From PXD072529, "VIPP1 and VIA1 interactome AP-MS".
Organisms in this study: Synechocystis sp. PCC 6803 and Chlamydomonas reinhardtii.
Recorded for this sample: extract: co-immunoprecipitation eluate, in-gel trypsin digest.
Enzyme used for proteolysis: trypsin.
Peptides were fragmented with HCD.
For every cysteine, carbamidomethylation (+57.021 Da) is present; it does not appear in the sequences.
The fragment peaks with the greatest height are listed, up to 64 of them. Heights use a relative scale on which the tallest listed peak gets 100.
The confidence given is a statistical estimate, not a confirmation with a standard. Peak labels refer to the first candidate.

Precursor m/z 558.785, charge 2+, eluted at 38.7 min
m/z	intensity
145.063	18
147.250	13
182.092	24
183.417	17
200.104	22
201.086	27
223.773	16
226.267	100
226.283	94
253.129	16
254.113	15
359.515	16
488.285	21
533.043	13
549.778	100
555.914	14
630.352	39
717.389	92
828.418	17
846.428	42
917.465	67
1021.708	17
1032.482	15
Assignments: 549.778 (parent-H2O²⁺), 717.389 (y7), 917.465 (y9), 846.428 (y8), 630.352 (y6), 201.086 (internal-AE), 182.092 (b2-H2O), 200.104 (b2), 488.285 (y4), 828.418 (y8-H2O), 253.129 (b3-H2O), 254.113 (b3-NH3)
Peptide: QAAESAAEALR (almost certain)
Modified residues: none
Bonds covered: 5 of 10
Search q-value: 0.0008
Residues the ladder does not order: Q1-A2, E8-R11